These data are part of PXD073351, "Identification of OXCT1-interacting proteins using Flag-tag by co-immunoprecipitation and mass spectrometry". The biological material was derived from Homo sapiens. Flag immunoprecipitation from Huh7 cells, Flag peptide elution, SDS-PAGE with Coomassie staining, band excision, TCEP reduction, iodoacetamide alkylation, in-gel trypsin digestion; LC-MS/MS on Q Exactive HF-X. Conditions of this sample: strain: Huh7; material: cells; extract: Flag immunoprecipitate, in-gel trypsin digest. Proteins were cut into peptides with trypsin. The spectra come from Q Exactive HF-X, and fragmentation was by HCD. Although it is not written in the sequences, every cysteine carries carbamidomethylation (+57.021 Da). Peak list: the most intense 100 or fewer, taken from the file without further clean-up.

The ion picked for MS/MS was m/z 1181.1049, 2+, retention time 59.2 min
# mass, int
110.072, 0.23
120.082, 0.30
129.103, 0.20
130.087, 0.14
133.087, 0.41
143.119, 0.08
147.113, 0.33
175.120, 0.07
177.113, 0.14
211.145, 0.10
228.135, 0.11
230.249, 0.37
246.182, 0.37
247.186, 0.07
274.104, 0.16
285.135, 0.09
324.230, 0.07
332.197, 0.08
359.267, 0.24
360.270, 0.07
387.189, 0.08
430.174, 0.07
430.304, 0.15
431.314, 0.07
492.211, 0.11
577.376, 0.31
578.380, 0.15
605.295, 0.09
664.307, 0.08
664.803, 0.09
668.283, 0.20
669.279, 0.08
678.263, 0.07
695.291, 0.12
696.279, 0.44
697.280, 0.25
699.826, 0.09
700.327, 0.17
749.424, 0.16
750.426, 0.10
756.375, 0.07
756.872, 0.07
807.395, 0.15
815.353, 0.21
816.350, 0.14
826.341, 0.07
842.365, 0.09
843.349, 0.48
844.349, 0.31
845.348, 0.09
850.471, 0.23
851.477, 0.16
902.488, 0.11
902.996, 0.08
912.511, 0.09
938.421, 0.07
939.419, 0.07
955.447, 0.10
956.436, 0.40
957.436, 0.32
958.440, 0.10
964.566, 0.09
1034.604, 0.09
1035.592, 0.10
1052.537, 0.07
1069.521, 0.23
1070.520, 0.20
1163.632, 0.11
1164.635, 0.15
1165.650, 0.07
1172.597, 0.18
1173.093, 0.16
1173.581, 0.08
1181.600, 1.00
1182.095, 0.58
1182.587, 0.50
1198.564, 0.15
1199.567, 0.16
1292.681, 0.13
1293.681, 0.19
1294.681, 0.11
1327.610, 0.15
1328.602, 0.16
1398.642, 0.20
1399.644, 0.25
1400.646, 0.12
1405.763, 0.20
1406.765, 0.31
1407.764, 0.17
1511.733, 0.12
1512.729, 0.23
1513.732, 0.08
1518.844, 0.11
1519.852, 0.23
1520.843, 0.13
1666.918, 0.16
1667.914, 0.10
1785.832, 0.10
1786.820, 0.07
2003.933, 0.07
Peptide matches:
1. EFNGQ[-17.0265]HFILEEAITGDFALVK (confidence 60%)
2. EFN[-17.0265]GQHFILEEAITGDFALVK (confidence 15%)
The fragments leave the site open.
Neutral mass: 2360.195 Da
Annotated peaks, assuming the first:
b7 843.349
b6 696.279
b8 956.436
y2 246.182
y1 147.113
b8 isotope 957.436
b7 isotope 844.349
y5 577.376
y13 isotope 1406.765
F immonium 120.082
b12 isotope 1399.644
b6 isotope 697.280
y3 359.267
y8 850.471
H immonium 110.072
b9 1069.521
a7 815.353
b12 1398.642
b9 isotope 1070.520
y13 1405.763
a6 668.283
y1-H2O 129.103
y12 isotope 1293.681
p-NH3++ 1172.597
y13 2nd isotope 1407.764
p-NH3++ isotope 1173.093
y8 isotope 851.477
int TGD 274.104
b11 isotope 1328.602
y7 749.424
b10 isotope 1199.567
y4 430.304
y5 isotope 578.380
y11 isotope 1164.635
b10 1198.564
b11 1327.610
y1-NH3 130.087
a7 isotope 816.350
y12 1292.681
b13 1511.733
b12 2nd isotope 1400.646
y11 1163.632
y12 2nd isotope 1294.681
y14 1518.844
b8 2nd isotope 958.440
y7 isotope 750.426
b7 2nd isotope 845.348
b11++ isotope 664.803
b12++ 699.826
y10 1034.604
int HF 285.135
int FAL 332.197
b11++ 664.307
int ITGD 387.189
b13++ isotope 756.872
b8-NH3 939.419
b8-H2O 938.421
b4-H2O 430.174
b6-H2O 678.263
y3 isotope 360.270
b13++ 756.375
y2 isotope 247.186